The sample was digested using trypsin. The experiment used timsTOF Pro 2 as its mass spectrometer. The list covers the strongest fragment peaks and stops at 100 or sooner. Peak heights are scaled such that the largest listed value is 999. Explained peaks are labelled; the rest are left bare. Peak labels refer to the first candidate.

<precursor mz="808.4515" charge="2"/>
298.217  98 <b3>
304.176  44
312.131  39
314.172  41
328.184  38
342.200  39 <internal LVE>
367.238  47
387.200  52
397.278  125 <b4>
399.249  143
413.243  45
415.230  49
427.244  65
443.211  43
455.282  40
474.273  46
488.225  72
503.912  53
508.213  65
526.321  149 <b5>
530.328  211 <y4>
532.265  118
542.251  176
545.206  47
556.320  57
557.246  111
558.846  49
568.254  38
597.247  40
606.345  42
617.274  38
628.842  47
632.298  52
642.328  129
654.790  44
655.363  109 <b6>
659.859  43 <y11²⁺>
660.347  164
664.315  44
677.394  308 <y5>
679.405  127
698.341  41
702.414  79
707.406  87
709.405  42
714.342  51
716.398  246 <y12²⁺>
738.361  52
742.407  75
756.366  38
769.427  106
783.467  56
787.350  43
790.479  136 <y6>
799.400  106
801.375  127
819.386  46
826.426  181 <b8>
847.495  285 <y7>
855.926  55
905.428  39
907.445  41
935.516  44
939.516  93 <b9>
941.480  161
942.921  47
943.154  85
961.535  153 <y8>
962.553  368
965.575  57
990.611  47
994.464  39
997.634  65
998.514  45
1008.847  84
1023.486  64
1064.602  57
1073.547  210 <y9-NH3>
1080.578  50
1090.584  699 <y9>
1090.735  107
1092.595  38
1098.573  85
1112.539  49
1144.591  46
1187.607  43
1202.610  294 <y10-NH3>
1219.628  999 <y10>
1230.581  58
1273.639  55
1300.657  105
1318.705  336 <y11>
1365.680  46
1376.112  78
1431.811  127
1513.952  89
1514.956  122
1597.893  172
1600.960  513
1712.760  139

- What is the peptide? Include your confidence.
  LALVEENGIFELLR
Certainty: 99%

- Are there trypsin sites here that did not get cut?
  Missed sites: 0.

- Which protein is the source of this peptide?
  Plakophilin-3 (PKP3, Q9Y446), residues 397 to 410.